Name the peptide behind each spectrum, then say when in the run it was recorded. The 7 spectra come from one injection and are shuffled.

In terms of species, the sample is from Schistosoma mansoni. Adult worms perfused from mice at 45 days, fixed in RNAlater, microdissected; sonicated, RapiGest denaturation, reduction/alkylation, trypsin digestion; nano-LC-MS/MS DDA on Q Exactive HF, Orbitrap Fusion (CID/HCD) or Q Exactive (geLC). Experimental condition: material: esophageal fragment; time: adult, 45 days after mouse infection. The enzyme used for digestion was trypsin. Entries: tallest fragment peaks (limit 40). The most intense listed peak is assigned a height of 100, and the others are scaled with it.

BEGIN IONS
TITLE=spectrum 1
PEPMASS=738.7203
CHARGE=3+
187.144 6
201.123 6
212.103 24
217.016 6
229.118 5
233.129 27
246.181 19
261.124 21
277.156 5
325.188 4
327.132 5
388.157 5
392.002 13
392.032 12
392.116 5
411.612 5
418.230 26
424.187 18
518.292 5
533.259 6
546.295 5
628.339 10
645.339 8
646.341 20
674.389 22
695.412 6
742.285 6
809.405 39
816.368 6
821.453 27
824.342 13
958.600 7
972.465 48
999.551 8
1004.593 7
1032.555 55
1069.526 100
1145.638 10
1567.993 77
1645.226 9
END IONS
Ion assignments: 246.181 (y_2 +VK) | 418.230 (y_4 +GD) | 533.259 (y_5 +D) | 646.341 (y_6 +I) | 809.405 (y_7 +Y) | 972.465 (y_8 +Y) | 1069.526 (y_9 +P) | 674.389 (b_6) | 821.453 (b_7 +F) | 1032.555 (b_9 +PN) | 1145.638 (b_10 +L) | 628.339 (y_6-H2O) | 201.123 (internal-LD-CO) | 212.103 (internal-PN) | 229.118 (internal-LD) | 233.129 (internal-PY-CO) | 261.124 (internal-PY) | 277.156 (internal-YI) | 325.188 (internal-PNL) | 327.132 (internal-YY) | 424.187 (internal-PYY)
Peptide: FKLGLDFPNLPYYIDGDVK (0.99)
Recorded at 75.3 min

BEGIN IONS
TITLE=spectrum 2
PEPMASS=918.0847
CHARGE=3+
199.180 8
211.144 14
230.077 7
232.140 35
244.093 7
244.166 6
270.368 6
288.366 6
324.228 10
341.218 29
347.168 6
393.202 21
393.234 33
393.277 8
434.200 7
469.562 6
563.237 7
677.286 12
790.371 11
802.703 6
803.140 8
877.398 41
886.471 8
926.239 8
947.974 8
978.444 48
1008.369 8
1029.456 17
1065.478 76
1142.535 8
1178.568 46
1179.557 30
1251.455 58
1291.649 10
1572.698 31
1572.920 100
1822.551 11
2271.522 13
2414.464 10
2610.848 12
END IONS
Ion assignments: 232.140 (y_2 +GR) | 347.168 (y_3 +D) | 434.200 (y_4 +S) | 563.237 (y_5 +E) | 677.286 (y_6 +N) | 790.371 (y_7 +L) | 877.398 (y_8 +S) | 978.444 (y_9 +T) | 1065.478 (y_10 +S) | 1178.568 (y_11 +L) | 1291.649 (y_12 +L) | 230.077 (b_2 +ND) | 1008.369 (b_8) | 1251.455 (b_10 +EN) | 211.144 (internal-PL) | 244.093 (internal-DQ) | 324.228 (internal-PLL)
Peptide: NDQDSWDFENPLLLSTSLNESDGR (0.99)
Recorded at 78.3 min

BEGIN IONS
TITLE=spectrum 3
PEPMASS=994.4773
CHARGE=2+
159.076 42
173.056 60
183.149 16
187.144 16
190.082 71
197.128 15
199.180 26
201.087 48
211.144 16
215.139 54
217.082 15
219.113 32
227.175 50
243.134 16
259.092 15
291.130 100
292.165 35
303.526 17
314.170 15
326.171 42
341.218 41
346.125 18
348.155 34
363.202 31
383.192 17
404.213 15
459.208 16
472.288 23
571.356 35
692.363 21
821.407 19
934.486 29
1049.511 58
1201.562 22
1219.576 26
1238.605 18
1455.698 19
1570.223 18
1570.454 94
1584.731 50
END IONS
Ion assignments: 190.082 (y_2 +GN) | 291.130 (y_3 +T) | 404.213 (y_4 +L) | 292.165 (b_2 +YK) | 363.202 (b_3 +A) | 692.363 (b_6 +LSE) | 821.407 (b_7 +E) | 934.486 (b_8 +L) | 1049.511 (b_9 +D) | 1455.698 (b_13) | 1584.731 (b_14 +E) | 173.056 (y_2-NH3) | 1219.576 (b_11-H2O) | 159.076 (internal-TG) | 187.144 (internal-LT-CO) | 197.128 (internal-LT-H2O) | 201.087 (internal-AE) | 215.139 (internal-LT) | 217.082 (internal-SE) | 219.113 (internal-FA) | 243.134 (internal-EL) | 259.092 (internal-EE) | 314.170 (internal-AEL) | 346.125 (internal-SEE) | 348.155 (internal-FAE) | 459.208 (internal-LSEE)
Peptide: YKALSEELDSTFAELTGN (0.99)
Recorded at 76.2 min

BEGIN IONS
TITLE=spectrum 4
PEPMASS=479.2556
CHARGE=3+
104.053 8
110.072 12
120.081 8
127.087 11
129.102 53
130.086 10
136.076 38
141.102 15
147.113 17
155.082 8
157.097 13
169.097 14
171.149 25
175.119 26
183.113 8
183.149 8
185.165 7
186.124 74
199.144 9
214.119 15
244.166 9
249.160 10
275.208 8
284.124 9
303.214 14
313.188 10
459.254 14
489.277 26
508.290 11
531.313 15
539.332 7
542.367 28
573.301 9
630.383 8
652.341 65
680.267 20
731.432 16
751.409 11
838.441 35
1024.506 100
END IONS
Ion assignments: 175.119 (y_1 +R) | 303.214 (y_2 +K) | 489.277 (y_4 +GE) | 652.341 (y_5 +Y) | 751.409 (y_6 +V) | 838.441 (y_7 +S) | 1024.506 (y_9 +GE) | 214.119 (b_2 +NV) | 313.188 (b_3 +V) | 186.124 (a_2) | 129.102 (internal-VG-CO) | 157.097 (internal-VG) | 171.149 (internal-VV-CO) | 199.144 (internal-VV) | 136.076 (imm(Y))
Peptide: NVVVGESVYGEKR (0.99)
Recorded at 30.5 min

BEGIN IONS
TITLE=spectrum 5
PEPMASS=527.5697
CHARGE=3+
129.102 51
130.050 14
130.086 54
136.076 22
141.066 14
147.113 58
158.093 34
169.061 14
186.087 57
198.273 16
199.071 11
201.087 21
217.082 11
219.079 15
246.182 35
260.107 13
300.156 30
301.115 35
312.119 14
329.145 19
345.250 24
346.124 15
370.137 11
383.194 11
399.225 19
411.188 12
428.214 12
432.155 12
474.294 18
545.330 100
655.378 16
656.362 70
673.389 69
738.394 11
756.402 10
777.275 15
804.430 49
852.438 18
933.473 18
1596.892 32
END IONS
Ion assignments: 147.113 (y_1 +K) | 246.182 (y_2 +V) | 345.250 (y_3 +V) | 474.294 (y_4 +E) | 545.330 (y_5 +A) | 673.389 (y_6 +Q) | 804.430 (y_7 +M) | 933.473 (y_8 +E) | 186.087 (b_2 +NA) | 301.115 (b_3 +D) | 432.155 (b_4 +M) | 777.275 (b_7 +SEE) | 129.102 (y_1-H2O) | 130.086 (y_1-NH3) | 655.378 (y_6-H2O) | 656.362 (y_6-NH3) | 169.061 (b_2-NH3) | 158.093 (a_2) | 199.071 (internal-SE-H2O) | 201.087 (internal-AE) | 217.082 (internal-SE) | 219.079 (internal-MS) | 260.107 (internal-MQ) | 300.156 (internal-AEV) | 329.145 (internal-QAE) | 346.124 (internal-SEE) | 399.225 (internal-AEVV) | 428.214 (internal-QAEV)
Peptide: NADMSEEMQAEVVK (0.99)
Recorded at 41.9 min

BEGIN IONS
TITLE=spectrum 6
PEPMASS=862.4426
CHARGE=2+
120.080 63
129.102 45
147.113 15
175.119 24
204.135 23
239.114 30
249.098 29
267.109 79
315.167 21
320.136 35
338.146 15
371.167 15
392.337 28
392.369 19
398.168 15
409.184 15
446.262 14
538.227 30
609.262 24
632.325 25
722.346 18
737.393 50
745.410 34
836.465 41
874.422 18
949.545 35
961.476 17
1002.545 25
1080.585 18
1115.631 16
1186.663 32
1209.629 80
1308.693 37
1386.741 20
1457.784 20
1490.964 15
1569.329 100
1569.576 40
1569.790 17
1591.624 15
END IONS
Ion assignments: 147.113 (y_1 +K) | 204.135 (y_2 +G) | 446.262 (y_4 +LE) | 632.325 (y_6 +GE) | 745.410 (y_7 +L) | 1002.545 (y_10 +GSI) | 1115.631 (y_11 +L) | 1186.663 (y_12 +A) | 1386.741 (y_14 +AE) | 1457.784 (y_15 +A) | 267.109 (b_2 +HE) | 338.146 (b_3 +A) | 409.184 (b_4 +A) | 538.227 (b_5 +E) | 609.262 (b_6 +A) | 722.346 (b_7 +L) | 129.102 (y_1-H2O) | 315.167 (y_3-H2O) | 1569.790 (y_16-NH3) | 249.098 (b_2-H2O) | 320.136 (b_3-H2O) | 961.476 (b_10-H2O) | 239.114 (a_2)
Peptide: HEAAEALGSILGELEGK (0.90)
Recorded at 69.6 min

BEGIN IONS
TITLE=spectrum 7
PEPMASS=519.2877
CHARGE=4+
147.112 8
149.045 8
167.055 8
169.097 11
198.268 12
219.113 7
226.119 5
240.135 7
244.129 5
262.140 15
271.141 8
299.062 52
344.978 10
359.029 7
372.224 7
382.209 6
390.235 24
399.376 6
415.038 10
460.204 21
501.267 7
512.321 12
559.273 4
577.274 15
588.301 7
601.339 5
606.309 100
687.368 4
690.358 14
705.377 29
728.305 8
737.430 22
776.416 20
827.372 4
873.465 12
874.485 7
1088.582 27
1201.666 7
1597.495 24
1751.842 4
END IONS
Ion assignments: 147.112 (y_1 +K) | 262.140 (y_2 +D) | 390.235 (y_3 +K) | 606.309 (y_5 +SE) | 705.377 (y_6 +V) | 776.416 (y_7 +A) | 873.465 (y_8 +P) | 512.321 (b_5) | 737.430 (b_8 +PGA) | 874.485 (b_9 +H) | 1088.582 (b_11 +VD) | 1201.666 (b_12 +L) | 601.339 (b_12^2+) | 244.129 (y_2-H2O) | 372.224 (y_3-H2O) | 501.267 (y_4-H2O) | 588.301 (y_5-H2O) | 687.368 (y_6-H2O) | 169.097 (b_2-NH3) | 382.209 (b_4-NH3) | 226.119 (internal-PGA) | 271.141 (internal-GVN) | 460.204 (internal-SEKD) | 577.274 (internal-PGAHVD)
Peptide: KGVNLPGAHVDLPAVSEKDK (0.99)
Recorded at 39.4 min